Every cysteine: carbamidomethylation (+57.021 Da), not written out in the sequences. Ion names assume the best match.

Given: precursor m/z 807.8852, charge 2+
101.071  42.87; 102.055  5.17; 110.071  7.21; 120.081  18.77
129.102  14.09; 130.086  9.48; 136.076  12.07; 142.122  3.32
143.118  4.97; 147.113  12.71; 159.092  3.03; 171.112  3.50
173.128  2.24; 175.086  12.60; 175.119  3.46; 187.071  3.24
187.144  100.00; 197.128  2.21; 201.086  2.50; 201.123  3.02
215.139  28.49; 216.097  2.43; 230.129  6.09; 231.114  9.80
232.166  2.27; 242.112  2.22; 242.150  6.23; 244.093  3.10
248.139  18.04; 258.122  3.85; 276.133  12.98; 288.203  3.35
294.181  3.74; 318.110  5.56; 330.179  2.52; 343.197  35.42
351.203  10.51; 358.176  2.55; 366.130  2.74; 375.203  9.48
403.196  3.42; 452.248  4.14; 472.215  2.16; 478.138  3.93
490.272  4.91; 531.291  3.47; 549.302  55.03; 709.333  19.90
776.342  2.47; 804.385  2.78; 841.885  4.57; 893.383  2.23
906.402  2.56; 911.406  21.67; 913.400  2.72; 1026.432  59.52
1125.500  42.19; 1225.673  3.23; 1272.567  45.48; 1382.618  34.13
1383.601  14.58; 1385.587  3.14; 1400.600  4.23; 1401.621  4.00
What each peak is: 101.071 [immonium Q], 120.081 [immonium F], 129.102 [y1-H2O], 130.086 [y1-NH3], 147.113 [y1], 159.092 [immonium W], 187.144 [a2], 197.128 [b2-H2O], 215.139 [b2], 242.150 [int(IQ)], 248.139 [int(QF-CO)], 276.133 [int(QF)], 294.181 [y2], 318.110 [int(DW[+15.9949])], 343.197 [b3], 351.203 [y3], 375.203 [int(QFV)], 403.196 [int(PTGF)], 452.248 [y4], 478.138 [int(DW[+15.9949]C)], 531.291 [y5-H2O], 549.302 [y5], 709.333 [y6], 911.406 [y7], 1026.432 [y8], 1125.500 [y9], 1272.567 [y10], 1382.618 [y11-H2O], 1383.601 [y11-NH3]
Putative peptide: TIQFVDW[+15.9949]CPTGFK [probable, 90%]
Elemental formula: C75H107N17O21S
Calculated mass: 1613.7548 Da
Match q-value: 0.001
Precursor neutral mass: 1613.756 Da

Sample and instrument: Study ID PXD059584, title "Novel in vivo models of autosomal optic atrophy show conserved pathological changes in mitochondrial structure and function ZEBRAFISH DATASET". The sample is from Danio rerio. The proteins were cleaved with trypsin. Instrument of acquisition: Q Exactive. Multiply charged fragments may be listed at their singly charged m/z, since the data were charge-deconvoluted.